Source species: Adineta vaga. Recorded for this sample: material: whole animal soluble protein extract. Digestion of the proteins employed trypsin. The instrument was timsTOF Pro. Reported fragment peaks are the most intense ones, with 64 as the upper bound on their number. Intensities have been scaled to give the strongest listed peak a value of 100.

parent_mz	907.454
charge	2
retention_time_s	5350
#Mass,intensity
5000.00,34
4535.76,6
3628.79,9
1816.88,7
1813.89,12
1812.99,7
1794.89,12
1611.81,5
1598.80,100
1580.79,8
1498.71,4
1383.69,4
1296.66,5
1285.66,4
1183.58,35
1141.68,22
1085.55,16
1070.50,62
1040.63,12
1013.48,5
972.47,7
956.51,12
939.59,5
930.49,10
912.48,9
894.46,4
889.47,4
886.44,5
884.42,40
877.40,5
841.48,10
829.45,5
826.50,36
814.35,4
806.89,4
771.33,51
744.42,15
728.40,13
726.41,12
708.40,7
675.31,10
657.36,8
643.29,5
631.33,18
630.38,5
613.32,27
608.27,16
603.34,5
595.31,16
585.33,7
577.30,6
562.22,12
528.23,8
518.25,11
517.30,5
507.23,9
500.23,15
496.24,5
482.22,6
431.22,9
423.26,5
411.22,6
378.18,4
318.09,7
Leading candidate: TTIDSLLWLYTEC(+57.02)AK (prob. 0.99)
PTMs: carbamidomethylation on C13
Theoretical neutral mass: 1812.8968 Da
Share of listed intensity explained: 43%
Neutral mass: 1812.893 Da
Residues whose order the peaks leave open: C13-K15
Annotated peaks: y(3) = 378.18; y(4) = 507.23; y(5) = 608.27; y(6) = 771.33; y(7) = 884.42; y(8) = 1070.50; y(9) = 1183.58; y(10) = 1296.66; y(11) = 1383.69; y(12) = 1498.71; y(13) = 1611.81; b(4) = 431.22; b(5) = 518.25; b(6) = 631.33; b(7) = 744.42; b(8) = 930.49; b(5)-H2O = 500.23; b(6)-H2O = 613.32; b(7)-H2O = 726.41; b(8)-H2O = 912.48